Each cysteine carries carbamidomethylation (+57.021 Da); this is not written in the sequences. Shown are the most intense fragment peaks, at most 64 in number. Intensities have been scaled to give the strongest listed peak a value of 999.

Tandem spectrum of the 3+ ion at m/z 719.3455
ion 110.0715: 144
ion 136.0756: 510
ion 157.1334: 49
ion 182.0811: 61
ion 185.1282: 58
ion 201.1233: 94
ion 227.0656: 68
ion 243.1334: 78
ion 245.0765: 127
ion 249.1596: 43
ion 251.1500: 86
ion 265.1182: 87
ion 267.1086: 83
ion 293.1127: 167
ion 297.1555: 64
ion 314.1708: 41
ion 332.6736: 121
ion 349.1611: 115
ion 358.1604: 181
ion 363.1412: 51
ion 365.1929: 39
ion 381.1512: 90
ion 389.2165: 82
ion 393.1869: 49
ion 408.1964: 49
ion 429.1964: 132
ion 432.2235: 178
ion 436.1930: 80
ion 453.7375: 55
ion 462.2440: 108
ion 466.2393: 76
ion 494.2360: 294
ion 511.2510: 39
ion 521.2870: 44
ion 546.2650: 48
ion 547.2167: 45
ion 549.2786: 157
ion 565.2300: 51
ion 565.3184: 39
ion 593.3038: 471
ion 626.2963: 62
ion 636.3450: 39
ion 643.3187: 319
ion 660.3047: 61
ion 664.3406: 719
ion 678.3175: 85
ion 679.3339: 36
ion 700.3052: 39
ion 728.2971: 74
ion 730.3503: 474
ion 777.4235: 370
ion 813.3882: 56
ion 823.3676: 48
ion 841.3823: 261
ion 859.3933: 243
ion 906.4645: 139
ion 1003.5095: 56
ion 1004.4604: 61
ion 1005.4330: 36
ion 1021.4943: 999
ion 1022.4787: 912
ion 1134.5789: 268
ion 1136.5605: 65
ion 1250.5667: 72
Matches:
1. HENIVALEDIYESPNHLY (99%)
Chemical formula: C97H142N24O32
Calculated mass: 2155.0222 Da
Precursor error: -3.5 ppm
Source protein: Calcium/calmodulin-dependent protein kinase type 1D (CAMK1D, Q8IU85)
Residues: 78-95
Protein's organism: Homo sapiens
Precursor neutral mass: 2155.015 Da
Fragment ions: 110.07 is imm(H), 136.08 is imm(Y), 157.13 is int AL-CO, 182.08 is y1, 185.13 is int AL, 227.07 is int ED-H2O, 243.13 is int LE, 245.08 is int ED, 251.15 is int HL, 265.12 is int YE-CO, 267.11 is b2, 293.11 is int YE, 297.16 is b5²⁺, 314.17 is int ALE, 332.67 is b6²⁺, 349.16 is int PNH, 358.16 is int LED, 363.14 is b3-H2O, 365.19 is int NHL, 381.15 is b3, 389.22 is b7²⁺, 429.20 is int ALED, 432.22 is y3, 436.19 is int SPNH, 453.74 is b8²⁺, 462.24 is int PNHL, 466.24 is a4, 494.24 is b4, 511.25 is b9²⁺, 546.27 is y4, 593.30 is b5, 626.30 is y5-NH3, 636.35 is a6, 643.32 is y5, 664.34 is b6, 730.35 is y6, 777.42 is b7, 841.38 is y7-H2O, 859.39 is y7, 906.46 is b8, 1004.46 is b9-NH3, 1005.43 is y8-NH3, 1021.49 is b9, 1134.58 is b10, 1250.57 is y10

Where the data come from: The specimen is from Homo sapiens. The data were collected using HCD fragmentation.